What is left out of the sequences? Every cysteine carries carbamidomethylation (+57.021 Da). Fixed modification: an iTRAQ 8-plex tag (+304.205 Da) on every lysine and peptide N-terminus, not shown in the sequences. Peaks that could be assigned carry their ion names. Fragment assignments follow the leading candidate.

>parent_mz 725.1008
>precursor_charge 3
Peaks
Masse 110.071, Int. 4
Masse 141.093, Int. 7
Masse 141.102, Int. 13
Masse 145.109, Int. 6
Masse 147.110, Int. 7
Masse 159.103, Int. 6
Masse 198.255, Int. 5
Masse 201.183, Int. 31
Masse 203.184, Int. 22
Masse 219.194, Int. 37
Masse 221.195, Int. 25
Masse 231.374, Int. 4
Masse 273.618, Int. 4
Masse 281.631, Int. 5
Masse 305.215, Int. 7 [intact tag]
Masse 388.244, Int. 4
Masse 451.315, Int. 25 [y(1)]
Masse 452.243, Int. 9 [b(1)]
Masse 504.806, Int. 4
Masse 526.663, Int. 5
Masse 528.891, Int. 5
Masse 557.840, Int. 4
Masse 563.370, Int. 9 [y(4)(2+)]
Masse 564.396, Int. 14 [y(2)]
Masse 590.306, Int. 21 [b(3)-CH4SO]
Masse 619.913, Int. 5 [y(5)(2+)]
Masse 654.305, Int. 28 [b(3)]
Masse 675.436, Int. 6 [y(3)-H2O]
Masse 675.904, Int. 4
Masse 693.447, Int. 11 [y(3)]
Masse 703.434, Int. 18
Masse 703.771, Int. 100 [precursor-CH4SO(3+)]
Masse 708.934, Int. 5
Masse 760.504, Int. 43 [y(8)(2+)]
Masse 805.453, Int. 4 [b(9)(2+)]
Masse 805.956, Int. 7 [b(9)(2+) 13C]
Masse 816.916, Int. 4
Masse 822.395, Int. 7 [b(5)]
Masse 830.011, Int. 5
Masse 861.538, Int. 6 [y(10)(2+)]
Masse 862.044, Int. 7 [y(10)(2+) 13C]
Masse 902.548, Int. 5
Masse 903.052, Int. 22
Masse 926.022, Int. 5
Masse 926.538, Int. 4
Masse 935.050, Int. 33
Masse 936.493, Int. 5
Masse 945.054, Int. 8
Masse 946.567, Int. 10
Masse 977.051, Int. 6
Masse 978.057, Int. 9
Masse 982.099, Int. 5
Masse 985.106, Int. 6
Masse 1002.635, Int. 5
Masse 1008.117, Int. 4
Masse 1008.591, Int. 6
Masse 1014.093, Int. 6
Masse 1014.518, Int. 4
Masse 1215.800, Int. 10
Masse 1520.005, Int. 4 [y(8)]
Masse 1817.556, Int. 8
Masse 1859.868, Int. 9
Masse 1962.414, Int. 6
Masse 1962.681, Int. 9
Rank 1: M(+15.99)SDPALIKEIK (confidence 99%)
Monoisotopic mass: 2172.2956 Da
Intensity explained: 43%
Bond coverage: 8 of 10
Precursor neutral mass: 2172.281 Da

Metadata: Organism(s): Phaeodactylum tricornutum. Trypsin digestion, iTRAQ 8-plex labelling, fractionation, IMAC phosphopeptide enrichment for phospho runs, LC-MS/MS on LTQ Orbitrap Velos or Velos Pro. The sample: material: cells; fraction: fraction 3. Note that the instrument was LTQ Orbitrap Velos.